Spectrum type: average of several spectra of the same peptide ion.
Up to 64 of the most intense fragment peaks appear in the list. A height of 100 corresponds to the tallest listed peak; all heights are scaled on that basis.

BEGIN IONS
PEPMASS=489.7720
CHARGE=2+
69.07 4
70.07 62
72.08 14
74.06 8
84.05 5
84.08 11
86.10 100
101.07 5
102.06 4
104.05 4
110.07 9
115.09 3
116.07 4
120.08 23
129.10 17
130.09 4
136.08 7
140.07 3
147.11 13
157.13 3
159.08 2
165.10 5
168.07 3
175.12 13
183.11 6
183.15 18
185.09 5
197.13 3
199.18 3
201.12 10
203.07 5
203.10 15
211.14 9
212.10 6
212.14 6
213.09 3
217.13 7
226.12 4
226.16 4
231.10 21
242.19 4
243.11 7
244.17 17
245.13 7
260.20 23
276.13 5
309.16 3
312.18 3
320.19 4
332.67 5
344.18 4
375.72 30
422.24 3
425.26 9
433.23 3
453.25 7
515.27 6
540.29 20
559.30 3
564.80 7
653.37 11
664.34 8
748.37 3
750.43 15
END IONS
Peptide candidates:
1. IDPLDLHR (confident)
Formula: C43H71N13O13
Matched peaks:
* 175.12 = y1
* 312.18 = y2
* 425.26 = y3
* 540.29 = y4
* 653.37 = y5
* 750.43 = y6
* 375.72 = y6(2+)
* 433.23 = y7(2+)
* 201.12 = a2
* 183.15 = int PL-CO
* 185.09 = int DP-CO
* 211.14 = int PL
* 213.09 = int DP
* 70.07 = immonium P
* 86.10 = immonium L/I
* 110.07 = immonium H

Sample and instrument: Sample: Escherichia coli. Fragmented by HCD.